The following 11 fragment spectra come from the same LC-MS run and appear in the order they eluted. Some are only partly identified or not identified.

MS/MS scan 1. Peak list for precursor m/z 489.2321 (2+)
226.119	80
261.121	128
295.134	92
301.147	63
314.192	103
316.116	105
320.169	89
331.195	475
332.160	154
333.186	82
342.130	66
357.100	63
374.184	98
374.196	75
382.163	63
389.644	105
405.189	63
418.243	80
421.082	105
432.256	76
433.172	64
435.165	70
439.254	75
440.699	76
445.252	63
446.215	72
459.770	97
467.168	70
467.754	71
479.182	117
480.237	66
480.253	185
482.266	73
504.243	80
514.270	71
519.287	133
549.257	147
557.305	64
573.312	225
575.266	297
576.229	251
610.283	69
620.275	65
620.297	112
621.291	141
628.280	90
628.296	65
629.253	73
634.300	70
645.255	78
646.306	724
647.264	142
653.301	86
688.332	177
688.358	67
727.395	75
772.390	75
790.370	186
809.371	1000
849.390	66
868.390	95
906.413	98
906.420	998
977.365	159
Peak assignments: 261.121 (internal PY), 316.116 (internal AED), 331.195 (y3), 332.160 (b3), 342.130 (internal EDP), 405.189 (y7(2+)), 575.266 (y5), 576.229 (internal PYAED), 628.296 (y6-18), 629.253 (b6-18), 646.306 (y6), 647.264 (b6), 809.371 (y7), 906.420 (y8)
Best match: APYAEDPSK
Confidence: 99%

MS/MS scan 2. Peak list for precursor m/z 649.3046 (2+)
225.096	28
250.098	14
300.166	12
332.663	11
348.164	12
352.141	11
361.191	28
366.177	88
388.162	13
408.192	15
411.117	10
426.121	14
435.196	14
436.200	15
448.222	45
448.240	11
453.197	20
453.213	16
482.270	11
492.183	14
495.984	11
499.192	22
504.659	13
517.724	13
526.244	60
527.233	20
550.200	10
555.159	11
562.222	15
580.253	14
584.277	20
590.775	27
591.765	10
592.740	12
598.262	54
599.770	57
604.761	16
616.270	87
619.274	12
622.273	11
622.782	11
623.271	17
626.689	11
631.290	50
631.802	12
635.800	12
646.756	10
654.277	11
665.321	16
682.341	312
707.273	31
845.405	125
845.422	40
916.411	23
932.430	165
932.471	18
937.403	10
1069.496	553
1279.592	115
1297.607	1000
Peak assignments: 225.096 (internal HS), 348.164 (b3-18), 361.191 (y2), 366.177 (b3), 388.162 (internal HSY), 435.196 (b4-18), 448.222 (y3), 453.213 (b4), 526.244 (y8-18(2+)), 590.775 (y9-18(2+)), 598.262 (b5-18), 599.770 (y9(2+)), 616.270 (b5), 665.321 (y5-17), 682.341 (y5), 845.405 (y6), 932.430 (y7), 937.403 (b8), 1069.496 (y8), 1297.607 (parent)
Best match: VEHSYPHSWR
Confidence: 99%

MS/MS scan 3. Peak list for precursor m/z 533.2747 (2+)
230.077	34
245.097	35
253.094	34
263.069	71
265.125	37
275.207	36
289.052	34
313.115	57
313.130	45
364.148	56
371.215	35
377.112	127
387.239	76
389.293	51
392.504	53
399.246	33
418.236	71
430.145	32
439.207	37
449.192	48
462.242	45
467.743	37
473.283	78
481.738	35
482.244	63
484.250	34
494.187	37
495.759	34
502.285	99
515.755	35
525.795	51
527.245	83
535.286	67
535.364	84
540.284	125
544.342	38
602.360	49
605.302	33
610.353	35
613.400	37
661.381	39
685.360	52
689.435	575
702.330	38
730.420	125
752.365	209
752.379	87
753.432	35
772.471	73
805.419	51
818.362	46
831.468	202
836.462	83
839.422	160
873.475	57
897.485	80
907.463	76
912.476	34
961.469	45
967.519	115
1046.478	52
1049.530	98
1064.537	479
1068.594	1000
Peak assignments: 230.077 (b2), 275.207 (y2), 313.115 (b3-64), 377.112 (b3), 467.743 (y8-17(2+)), 535.364 (y4), 689.435 (y6), 772.471 (y7-64), 836.462 (y7)
Best match: NDM[Oxidation]PGFIKK
Confidence: 98%

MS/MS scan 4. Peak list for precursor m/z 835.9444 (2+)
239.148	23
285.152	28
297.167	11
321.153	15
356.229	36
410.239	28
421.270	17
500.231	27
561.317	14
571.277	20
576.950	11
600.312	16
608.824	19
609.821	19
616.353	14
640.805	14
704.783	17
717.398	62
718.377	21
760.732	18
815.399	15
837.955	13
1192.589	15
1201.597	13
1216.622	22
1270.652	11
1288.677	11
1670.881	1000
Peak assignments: 285.152 (b3), 600.312 (y11-17(2+)), 608.824 (y11(2+)), 616.353 (y5), 717.398 (y6), 815.399 (y7-17), 1216.622 (y11), 1270.652 (y12-17), 1670.881 (parent)
Best match: VNAVAPSTVDTEGVRR
Confidence: 90%

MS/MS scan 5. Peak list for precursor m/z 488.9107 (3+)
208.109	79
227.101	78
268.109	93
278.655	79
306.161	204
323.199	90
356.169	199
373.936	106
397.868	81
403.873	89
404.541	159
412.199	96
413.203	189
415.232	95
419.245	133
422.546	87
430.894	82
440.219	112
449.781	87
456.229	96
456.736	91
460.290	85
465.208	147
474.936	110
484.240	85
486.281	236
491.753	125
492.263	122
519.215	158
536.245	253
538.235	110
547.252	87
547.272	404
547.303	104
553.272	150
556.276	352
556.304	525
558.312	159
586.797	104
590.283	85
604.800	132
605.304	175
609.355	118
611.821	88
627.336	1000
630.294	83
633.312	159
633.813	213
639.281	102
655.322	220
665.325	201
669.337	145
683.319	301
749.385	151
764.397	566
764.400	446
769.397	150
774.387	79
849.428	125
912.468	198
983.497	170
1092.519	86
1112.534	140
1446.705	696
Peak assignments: 278.655 (y4(2+)), 306.161 (y2), 356.169 (internal AFH), 419.245 (y3), 422.546 (y11(3+)), 456.229 (y7(2+)), 465.208 (b5-18), 491.753 (y8(2+)), 536.245 (b6-18), 547.272 (y9-18(2+)), 556.276 (y9(2+)), 556.304 (y4), 604.800 (y10(2+)), 605.304 (y10(2+) M+1), 627.336 (y5), 633.312 (y11(2+)), 633.813 (y11(2+) M+1), 683.319 (b7-18), 764.397 (y6)
Best match: QAGPEAFHAHLMR
Confidence: 99%

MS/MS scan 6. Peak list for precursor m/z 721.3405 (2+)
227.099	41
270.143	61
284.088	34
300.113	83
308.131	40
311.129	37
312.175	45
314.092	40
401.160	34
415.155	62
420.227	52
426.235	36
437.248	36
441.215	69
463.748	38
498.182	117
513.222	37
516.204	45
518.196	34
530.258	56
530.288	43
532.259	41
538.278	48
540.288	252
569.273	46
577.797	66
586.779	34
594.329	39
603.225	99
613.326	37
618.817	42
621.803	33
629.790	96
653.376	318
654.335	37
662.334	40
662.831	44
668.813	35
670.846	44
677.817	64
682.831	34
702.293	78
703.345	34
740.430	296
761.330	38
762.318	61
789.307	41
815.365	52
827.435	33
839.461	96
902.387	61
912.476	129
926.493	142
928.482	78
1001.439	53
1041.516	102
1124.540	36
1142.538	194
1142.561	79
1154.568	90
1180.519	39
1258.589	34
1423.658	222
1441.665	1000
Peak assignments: 300.113 (b3), 312.175 (y2), 401.160 (b4), 420.227 (y6(2+)), 441.215 (y3), 463.748 (y7(2+)), 498.182 (b5-18), 516.204 (b5), 540.288 (y4), 603.225 (b6), 653.376 (y5), 668.813 (y11-18(2+)), 677.817 (y11(2+)), 789.307 (b7), 839.461 (y6), 902.387 (b8), 926.493 (y7), 1001.439 (b9), 1041.516 (y8), 1124.540 (y9-18), 1142.561 (y9), 1441.665 (parent)
Best match: SPDTDSWLVEHR
Confidence: 99%

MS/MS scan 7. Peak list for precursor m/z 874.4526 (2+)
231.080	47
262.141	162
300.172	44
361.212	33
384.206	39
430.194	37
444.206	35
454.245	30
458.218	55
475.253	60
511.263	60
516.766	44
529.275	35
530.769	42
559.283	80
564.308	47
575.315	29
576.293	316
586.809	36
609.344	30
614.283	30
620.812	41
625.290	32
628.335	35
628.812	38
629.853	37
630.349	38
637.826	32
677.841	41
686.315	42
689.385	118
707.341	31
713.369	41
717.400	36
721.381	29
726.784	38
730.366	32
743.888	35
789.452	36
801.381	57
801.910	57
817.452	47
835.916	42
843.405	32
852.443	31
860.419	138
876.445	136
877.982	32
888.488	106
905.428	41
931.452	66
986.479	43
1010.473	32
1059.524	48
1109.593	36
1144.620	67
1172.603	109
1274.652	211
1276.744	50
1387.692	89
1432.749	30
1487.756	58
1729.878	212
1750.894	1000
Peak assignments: 262.141 (y2), 300.172 (b3-18), 361.212 (y3), 430.194 (internal TNVD), 458.218 (y4-17), 475.253 (y4), 559.283 (y5-17), 576.293 (y5), 586.809 (b11(2+)), 628.335 (b12-18(2+)), 628.812 (b12-17(2+)), 629.853 (y11(2+)), 630.349 (y11(2+) M+1), 689.385 (y6), 707.341 (y13-17(2+)), 743.888 (b14(2+)), 817.452 (y7), 843.405 (b8-17), 860.419 (b8), 888.488 (y8), 931.452 (b9), 986.479 (y9-17), 1059.524 (b10), 1144.620 (a11), 1172.603 (b11), 1387.692 (b13)
Best match: FAVGDRVDAQITNVDK
Confidence: 99%

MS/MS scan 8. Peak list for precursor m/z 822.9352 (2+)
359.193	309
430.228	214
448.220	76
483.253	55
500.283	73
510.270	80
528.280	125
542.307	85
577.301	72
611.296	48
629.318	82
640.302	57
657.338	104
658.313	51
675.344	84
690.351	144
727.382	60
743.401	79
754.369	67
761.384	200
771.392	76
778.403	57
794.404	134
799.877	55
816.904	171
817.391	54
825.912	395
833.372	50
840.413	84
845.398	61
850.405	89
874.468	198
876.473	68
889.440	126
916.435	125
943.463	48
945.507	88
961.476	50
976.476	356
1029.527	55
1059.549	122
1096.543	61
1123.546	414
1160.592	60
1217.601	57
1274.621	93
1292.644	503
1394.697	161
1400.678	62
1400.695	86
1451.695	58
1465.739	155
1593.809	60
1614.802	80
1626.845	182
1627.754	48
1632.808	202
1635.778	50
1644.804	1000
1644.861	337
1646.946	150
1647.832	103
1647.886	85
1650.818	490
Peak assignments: 577.301 (y5), 743.401 (a8), 754.369 (b8-17), 771.392 (b8), 874.468 (y8), 945.507 (y9), 1059.549 (y10), 1160.592 (y11), 1400.678 (y14-18), 1644.861 (parent)
Best match: LISGNTNAPSIMIGEK
Confidence: 90%

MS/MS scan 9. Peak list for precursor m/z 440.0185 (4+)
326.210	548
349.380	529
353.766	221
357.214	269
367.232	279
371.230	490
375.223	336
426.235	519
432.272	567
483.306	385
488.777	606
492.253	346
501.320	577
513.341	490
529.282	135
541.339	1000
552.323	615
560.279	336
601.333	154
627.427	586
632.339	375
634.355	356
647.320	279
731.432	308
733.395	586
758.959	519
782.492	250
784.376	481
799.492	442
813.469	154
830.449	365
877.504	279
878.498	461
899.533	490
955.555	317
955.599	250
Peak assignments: 357.214 (y3-18), 371.230 (b3), 375.223 (y3), 501.320 (internal KPFK), 513.341 (a5), 541.339 (b5), 552.323 (y9(2+)), 601.333 (internal PFKLD), 731.432 (y6), 878.498 (y7)
Best match: KIEAVIKPFKLDEVK
Confidence: 90%

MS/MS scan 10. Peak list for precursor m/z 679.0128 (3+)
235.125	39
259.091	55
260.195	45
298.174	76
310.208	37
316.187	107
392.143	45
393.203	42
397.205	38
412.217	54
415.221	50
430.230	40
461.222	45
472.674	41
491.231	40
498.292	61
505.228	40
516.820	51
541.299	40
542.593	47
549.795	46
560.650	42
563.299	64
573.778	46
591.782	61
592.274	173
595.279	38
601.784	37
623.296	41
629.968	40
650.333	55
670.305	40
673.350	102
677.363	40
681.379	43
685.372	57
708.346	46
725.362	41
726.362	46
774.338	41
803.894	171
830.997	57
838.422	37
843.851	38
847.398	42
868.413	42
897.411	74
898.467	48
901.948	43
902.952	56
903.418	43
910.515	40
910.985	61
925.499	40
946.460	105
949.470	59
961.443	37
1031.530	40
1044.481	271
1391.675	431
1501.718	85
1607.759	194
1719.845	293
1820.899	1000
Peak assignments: 260.195 (y2), 298.174 (b3-18), 316.187 (b3), 430.230 (internal TLSQ), 498.292 (b5-18), 725.362 (y7), 803.894 (y15(2+)), 897.411 (y9), 901.948 (y17-18(2+)), 1044.481 (y10), 1391.675 (y13), 1501.718 (y14-18), 1719.845 (y16), 1820.899 (y17)
Best match: TLTLSQPLHFGDYGGMGLK
Confidence: 90%

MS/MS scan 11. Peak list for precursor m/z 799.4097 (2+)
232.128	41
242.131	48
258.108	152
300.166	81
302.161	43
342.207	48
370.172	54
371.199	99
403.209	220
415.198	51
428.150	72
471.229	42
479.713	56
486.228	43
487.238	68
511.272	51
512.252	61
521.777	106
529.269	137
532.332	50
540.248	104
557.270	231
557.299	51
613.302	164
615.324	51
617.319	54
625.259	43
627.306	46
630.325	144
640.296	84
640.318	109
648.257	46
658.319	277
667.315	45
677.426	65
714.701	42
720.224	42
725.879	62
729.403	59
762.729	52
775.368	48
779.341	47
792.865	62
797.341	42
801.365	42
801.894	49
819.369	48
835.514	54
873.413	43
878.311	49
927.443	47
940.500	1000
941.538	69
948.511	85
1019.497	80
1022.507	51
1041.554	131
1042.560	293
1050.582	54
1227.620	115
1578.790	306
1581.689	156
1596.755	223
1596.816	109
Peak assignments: 258.108 (b3), 371.199 (b4), 403.209 (y3), 415.198 (internal DLW), 557.270 (b5), 630.325 (a6), 640.318 (b6-18), 658.319 (b6), 729.403 (y6), 940.500 (y8), 1041.554 (y9), 1227.620 (y10)
Best match: AADLWTPNLNVPMR
Confidence: 45%
Other contenders: AADIWTPNLNVPMR, 45%

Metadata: Organism of origin: Caulobacter vibrioides NA1000. Experimental condition: strain: NA1000; material: whole cells. Enzyme used for proteolysis: trypsin. Run on timsTOF Pro.